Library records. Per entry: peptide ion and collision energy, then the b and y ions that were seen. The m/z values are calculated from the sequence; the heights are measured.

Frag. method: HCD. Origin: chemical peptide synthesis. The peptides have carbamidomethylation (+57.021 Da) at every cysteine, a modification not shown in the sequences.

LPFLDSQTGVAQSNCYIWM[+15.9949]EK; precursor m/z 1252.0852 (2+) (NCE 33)
147.11	36	y1
211.14	92	b2
358.21	100	b3
423.19	83	y3
586.32	69	b5
609.27	84	y4

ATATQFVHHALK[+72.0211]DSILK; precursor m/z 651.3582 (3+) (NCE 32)
147.11	87	y1
173.09	100	b2
187.14	8	y3^2
244.13	31	b3
260.20	22	y2
373.28	2	y3
388.23	5	y6^2
460.31	22	y4
532.77	17	b10^2
548.82	4	y9^2
575.34	12	y5
617.35	37	y10^2
620.30	1	b6
666.89	7	y11^2
719.37	8	b7
740.42	7	y12^2
775.46	20	y6
854.97	53	y14^2
856.43	2	b8
888.54	23	y7
890.49	60	y15^2
941.02	5	y16^2
959.58	20	y8
1064.53	6	b10
1096.64	24	y9
1177.61	3	b11
1233.69	8	y10

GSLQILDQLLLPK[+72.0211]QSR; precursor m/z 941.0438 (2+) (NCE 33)
145.06	1	b2
175.12	4	y1
258.14	6	b3
262.15	5	y2
386.20	11	b4
390.21	4	y3
499.29	9	b5
590.33	1	y4
612.37	4	b6
687.38	100	y5
727.40	2	b7
800.46	39	y6
855.46	3	b8
913.55	35	y7
968.54	5	b9
1026.63	17	y8
1081.63	2	b10
1154.69	20	y9
1269.72	36	y10
1382.80	36	y11
1495.88	12	y12

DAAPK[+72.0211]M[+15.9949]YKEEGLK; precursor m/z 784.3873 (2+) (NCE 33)
147.11	17	y1
187.07	63	b2
258.11	19	b3
260.20	4	y2
317.22	11	y3
446.26	11	y4
555.28	2	b5
575.30	11	y5
607.31	4	y9^2
655.84	100	y10^2
691.36	22	y11^2
703.40	6	y6
866.46	13	y7
1013.50	13	y8
1213.61	7	y9
1310.67	29	y10
1381.70	2	y11

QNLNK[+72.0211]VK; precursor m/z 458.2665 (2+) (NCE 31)
147.11	100	y1
243.11	17	b2
246.18	25	y2
337.22	4	y5^2
356.19	1	b3
385.21	4	b6^2
446.30	36	y3
470.24	5	b4
560.34	48	y4
673.42	32	y5
769.42	5	b6
787.47	14	y6